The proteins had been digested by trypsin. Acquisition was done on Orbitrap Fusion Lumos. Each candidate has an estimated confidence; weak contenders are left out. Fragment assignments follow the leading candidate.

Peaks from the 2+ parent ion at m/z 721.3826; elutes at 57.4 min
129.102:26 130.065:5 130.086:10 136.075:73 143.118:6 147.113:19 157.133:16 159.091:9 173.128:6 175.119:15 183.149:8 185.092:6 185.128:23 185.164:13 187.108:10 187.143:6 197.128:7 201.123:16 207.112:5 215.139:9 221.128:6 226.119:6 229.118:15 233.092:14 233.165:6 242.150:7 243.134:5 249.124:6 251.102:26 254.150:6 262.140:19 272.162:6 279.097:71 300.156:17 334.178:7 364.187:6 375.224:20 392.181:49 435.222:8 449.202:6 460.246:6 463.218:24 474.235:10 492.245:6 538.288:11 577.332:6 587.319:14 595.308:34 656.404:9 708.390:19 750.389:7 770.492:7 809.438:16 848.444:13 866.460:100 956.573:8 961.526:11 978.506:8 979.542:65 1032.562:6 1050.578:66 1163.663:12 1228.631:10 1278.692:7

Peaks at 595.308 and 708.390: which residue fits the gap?
Difference 113.082, in line with leucine or isoleucine (L/I) (residue mass 113.084).

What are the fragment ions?
- y1, 147.11
- y5, 595.31
- y6, 708.39
- y7, 809.44
- y8, 866.46
- y9, 979.54
- y10, 1050.58
- y11, 1163.66
- y12, 1278.69
- b2, 279.10
- b3, 392.18
- b4, 463.22
- y1-H2O, 129.10
- y1-NH3, 130.09
- y2-NH3, 187.11
- y8-H2O, 848.44
- y9-H2O, 961.53
- y10-H2O, 1032.56
- a2, 251.10
- a3, 364.19
- a4, 435.22
- internal-IA-CO, 157.13
- internal-IA, 185.13
- internal-TL-CO, 187.14
- internal-TL-H2O, 197.13
- internal-DI-CO, 201.12
- internal-TL, 215.14
- internal-DI, 229.12
- internal-ALG, 242.15
- internal-LGT-H2O, 254.15
- internal-LGT, 272.16
- internal-DIA, 300.16
- internal-YLG, 334.18
- internal-N(deam)YLG, 449.20
- immonium Y, 136.08

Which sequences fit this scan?
YDIALGTLN(deam)YLGK
Est. probability: 0.90

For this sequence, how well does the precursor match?
The error is +0.4 ppm, given a calculated m/z of 721.3823.

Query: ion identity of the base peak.
That's y8 at m/z 866.460, in other words the last 8 residues (GTLNYLGK), charge 1+.